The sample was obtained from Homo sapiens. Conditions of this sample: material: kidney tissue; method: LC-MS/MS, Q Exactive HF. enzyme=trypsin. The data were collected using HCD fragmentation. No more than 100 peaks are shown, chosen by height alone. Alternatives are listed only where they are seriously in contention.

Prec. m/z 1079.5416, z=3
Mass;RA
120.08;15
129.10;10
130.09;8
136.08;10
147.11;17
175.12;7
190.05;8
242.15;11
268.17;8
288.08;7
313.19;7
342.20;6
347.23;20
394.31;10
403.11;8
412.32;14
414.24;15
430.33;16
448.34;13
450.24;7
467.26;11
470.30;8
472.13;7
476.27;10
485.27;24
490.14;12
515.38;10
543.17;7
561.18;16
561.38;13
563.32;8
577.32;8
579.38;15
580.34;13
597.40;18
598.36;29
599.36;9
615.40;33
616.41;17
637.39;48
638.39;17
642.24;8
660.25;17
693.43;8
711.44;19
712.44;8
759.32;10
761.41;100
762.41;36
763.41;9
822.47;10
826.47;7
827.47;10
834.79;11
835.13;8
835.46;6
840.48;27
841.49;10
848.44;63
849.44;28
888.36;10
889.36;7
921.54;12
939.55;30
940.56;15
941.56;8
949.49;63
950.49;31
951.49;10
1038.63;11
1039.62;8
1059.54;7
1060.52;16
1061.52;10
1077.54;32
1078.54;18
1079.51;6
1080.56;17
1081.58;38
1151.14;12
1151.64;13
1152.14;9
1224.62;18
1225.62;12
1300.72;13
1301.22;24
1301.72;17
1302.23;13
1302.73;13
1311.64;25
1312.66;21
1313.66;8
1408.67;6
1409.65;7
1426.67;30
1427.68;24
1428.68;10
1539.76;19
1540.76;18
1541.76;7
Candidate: ATLQALLEVVASDDGDVLDSFQTSPSTESLK (very strong, 99%)
Modified residues: none
Elemental formula: C139H226N34O54
Precursor error: +1.4 ppm
Cleavages seen: 19 of 30
Source protein: Rho GTPase-activating protein 4 (ARHGAP4, P98171)
What each peak is:
F immonium	120.08
y1-H2O	129.10
y1-NH3	130.09
y1	147.11
internal LQ	242.15
b3-H2O	268.17
internal DDG	288.08
internal LQA	313.19
internal LEV	342.20
y3	347.23
internal DDGD	403.11
b4	414.24
b5-H2O	467.26
y4	476.27
b5	485.27
y5	577.32
b6-H2O	580.34
b6	598.36
b6 M+1	599.36
b7-H2O	693.43
b7	711.44
b7 M+1	712.44
y7	761.41
y7 M+1	762.41
y7 M+2	763.41
b8-H2O	822.47
b8	840.48
b8 M+1	841.49
y8	848.44
y8 M+1	849.44
b9-H2O	921.54
b9	939.55
b9 M+1	940.56
b9 M+2	941.56
y9	949.49
y9 M+1	950.49
y9 M+2	951.49
b10	1038.63
b10 M+1	1039.62
y10-H2O	1059.54
y10-NH3	1060.52
y10-NH3 M+1	1061.52
y10	1077.54
y10 M+1	1078.54
y11	1224.62
y11 M+1	1225.62
y12	1311.64
y12 M+1	1312.66
y12 M+2	1313.66
y13-H2O	1408.67
y13-NH3	1409.65
y13	1426.67
y13 M+1	1427.68
y13 M+2	1428.68
y14	1539.76
y14 M+1	1540.76
y14 M+2	1541.76